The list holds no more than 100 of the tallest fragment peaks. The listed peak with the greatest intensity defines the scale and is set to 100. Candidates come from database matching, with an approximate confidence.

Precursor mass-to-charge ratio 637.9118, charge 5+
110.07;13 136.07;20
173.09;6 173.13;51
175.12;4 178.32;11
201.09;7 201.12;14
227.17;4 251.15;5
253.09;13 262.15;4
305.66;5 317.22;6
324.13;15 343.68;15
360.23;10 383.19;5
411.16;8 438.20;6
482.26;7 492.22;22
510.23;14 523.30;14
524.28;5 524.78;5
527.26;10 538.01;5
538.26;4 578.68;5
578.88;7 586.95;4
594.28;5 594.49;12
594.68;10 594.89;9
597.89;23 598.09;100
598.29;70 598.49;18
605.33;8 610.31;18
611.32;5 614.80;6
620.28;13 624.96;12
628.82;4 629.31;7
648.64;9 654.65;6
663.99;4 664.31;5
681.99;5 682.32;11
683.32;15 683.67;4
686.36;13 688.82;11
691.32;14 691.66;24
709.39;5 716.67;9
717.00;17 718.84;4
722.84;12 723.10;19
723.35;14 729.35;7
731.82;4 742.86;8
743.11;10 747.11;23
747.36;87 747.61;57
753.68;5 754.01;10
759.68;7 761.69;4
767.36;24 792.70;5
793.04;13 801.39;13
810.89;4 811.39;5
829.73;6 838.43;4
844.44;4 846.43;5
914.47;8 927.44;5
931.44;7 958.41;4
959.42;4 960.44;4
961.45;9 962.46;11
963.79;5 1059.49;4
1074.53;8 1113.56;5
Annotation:
| m/z | ion |
|---|---|
| 360.23 | y3 +GRK |
| 523.30 | y4 +Y |
| 262.15 | y4++ |
| 686.36 | y5 +Y |
| 343.68 | y5++ |
| 801.39 | y6 +D |
| 914.47 | y7 +L |
| 1113.56 | y9 +AQ |
| 614.80 | y10++ +D |
| 683.32 | y11++ +H |
| 663.99 | y16+++ |
| 716.67 | y18+++ +TG |
| 759.68 | y19+++ +E |
| 792.70 | y20+++ +V |
| 597.89 | y26^5 |
| 201.12 | b2 +TV |
| 691.66 | b19+++ |
| 722.84 | b14-NH3++ |
| 173.13 | a2 |
| 324.13 | internal-HDA |
| 383.19 | internal-PPTS |
| 482.26 | internal-PPTSV |
| 110.07 | H immonium |
| 136.07 | Y immonium |
| 717.00 | y18+++ isotope |
| 723.35 | b14-NH3++ isotope |
| 793.04 | y20+++ isotope |
Match: TVPPTSVQVETGHQDMIHDAQLDYYGRK
How sure: 0.90
Lower-ranked matches: none found
Elemental formula: C138H213N39O46S | Bonds covered: 13 of 27 | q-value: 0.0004 | Precursor neutral mass: 3184.523 Da

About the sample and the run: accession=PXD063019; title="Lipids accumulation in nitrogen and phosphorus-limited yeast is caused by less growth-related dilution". Organisms in this study: Yarrowia lipolytica and Rhodotorula toruloides. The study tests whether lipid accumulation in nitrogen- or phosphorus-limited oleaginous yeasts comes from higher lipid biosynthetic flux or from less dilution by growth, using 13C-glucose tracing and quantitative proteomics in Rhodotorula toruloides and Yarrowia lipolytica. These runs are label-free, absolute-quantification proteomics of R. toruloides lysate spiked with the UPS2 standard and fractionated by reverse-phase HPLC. Recorded for this sample: strain: IFO0880; material: cells; method: label-free data-dependent acquisition, Orbitrap Fusion Lumos. Digestion of the proteins employed trypsin. Fragmentation | HCD.